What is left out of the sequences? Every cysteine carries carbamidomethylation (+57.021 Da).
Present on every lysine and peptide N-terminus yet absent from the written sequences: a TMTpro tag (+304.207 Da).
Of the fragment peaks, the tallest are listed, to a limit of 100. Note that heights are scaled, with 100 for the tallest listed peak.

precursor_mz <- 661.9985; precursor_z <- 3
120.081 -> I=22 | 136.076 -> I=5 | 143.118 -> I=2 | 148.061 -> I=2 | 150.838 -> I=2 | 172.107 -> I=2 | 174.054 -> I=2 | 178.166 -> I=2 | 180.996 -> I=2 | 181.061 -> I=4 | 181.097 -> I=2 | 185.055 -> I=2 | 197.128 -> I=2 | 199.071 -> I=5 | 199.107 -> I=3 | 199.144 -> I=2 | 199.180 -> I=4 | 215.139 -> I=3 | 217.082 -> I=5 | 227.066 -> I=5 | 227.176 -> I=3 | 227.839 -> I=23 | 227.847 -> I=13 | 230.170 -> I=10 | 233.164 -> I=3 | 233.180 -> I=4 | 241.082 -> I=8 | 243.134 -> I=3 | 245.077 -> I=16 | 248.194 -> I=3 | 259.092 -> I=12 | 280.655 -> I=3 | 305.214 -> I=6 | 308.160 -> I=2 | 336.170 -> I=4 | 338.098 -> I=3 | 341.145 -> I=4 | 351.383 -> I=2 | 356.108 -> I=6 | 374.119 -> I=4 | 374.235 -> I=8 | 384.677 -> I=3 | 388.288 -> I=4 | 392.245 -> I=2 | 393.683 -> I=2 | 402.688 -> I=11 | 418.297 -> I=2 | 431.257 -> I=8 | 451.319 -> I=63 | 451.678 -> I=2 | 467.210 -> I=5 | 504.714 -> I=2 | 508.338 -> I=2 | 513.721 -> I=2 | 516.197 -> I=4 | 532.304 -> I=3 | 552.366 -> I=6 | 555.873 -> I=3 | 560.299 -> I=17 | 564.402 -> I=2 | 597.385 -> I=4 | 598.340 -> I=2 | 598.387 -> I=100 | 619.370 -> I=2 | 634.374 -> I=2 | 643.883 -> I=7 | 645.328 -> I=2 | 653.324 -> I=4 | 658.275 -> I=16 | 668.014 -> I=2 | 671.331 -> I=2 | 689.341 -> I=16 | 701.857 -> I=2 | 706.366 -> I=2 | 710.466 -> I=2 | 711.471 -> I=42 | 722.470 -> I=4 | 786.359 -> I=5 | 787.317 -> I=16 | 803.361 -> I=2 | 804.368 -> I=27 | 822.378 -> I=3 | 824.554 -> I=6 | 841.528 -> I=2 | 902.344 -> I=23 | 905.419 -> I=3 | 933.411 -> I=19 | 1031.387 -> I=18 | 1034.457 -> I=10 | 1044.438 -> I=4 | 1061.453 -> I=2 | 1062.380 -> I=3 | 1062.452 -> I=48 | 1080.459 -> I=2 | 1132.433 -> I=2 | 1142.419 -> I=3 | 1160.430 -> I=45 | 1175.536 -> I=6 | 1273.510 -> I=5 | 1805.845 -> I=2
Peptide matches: {"S(+79.97)GEEDEEILFK": 0.99}
Formula: C72[13C]14H137N14[15N]4O32P
Calculated mass: 1982.9735 Da
Intensity explained: 70%
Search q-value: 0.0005
Protein's organism: Homo sapiens
Neutral mass: 1982.974 Da
Order taken from the database: S1-E3
Annotated peaks: imm. F 120.081, IL-CO internal 199.180, EI-CO internal 215.139, ED-CO internal 217.082, ED-H2O internal 227.066, IL internal 227.176, EE-H2O internal 241.082, EI internal 243.134, ED internal 245.077, EE internal 259.092, cleaved tag 305.214, EED-H2O internal 356.108, EED internal 374.119, b_2-H3PO4 431.257, y_1 451.319, b_3-H3PO4 560.299, y_2 598.387, b_3 658.275, b_4-H3PO4 689.341, y_3 711.471, b_4 787.317, b_5-H3PO4 804.368, y_4 824.554, b_5 902.344, b_6-H3PO4 933.411, b_6 1031.387, b_7-H3PO4 1062.452, a_7 1132.433, b_7-H2O 1142.419, b_7 1160.430, b_8-H3PO4 1175.536, b_8 1273.510

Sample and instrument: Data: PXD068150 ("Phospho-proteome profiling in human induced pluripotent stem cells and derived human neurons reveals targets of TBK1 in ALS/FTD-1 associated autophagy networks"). The specimen is from Homo sapiens. Sample conditions: method: TMTpro 18-plex, Orbitrap HCD MS2. The protein sample was treated with trypsin for digestion. Fragmentation was done with HCD.